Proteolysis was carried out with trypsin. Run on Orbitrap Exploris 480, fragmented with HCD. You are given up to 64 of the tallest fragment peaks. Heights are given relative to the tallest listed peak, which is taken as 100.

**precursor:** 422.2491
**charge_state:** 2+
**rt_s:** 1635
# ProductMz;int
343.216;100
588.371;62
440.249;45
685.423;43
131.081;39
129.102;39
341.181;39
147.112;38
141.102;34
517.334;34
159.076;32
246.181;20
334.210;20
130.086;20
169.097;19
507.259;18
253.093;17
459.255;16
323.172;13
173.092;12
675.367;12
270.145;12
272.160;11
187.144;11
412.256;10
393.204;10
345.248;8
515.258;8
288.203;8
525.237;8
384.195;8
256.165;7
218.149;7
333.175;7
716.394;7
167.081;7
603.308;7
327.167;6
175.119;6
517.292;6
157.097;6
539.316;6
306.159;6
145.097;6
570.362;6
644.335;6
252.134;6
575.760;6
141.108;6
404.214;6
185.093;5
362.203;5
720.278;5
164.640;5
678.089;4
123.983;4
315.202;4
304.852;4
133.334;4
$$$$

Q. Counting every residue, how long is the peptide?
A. Length: 9 residues.

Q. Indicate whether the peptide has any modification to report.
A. No reportable modification.

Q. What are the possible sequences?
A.
- ASPATAVVK: 99%

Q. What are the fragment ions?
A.
* 129.102 = y1-H2O
* 130.086 = y1-NH3
* 131.081 = a2
* 145.097 = internal AT-CO
* 147.112 = y1
* 157.097 = internal SP-CO
* 159.076 = b2
* 167.081 = internal SP-H2O
* 173.092 = internal AT
* 185.093 = internal SP
* 246.181 = y2
* 252.134 = internal PAT-H2O
* 270.145 = internal PAT
* 272.160 = internal TAV
* 327.167 = b4
* 334.210 = y7-H2O++
* 341.181 = internal PATA
* 343.216 = y7++
* 345.248 = y3
* 517.334 = y5
* 539.316 = internal PATAVV
* 570.362 = y6-H2O
* 588.371 = y6
* 685.423 = y7
Apparently also in the isolation window: APSALADAK, charge 2, m/z 422.23; its peaks: b2 169.097, y2 218.149, y3 333.175, y4 404.214, b5 440.249, y7 675.367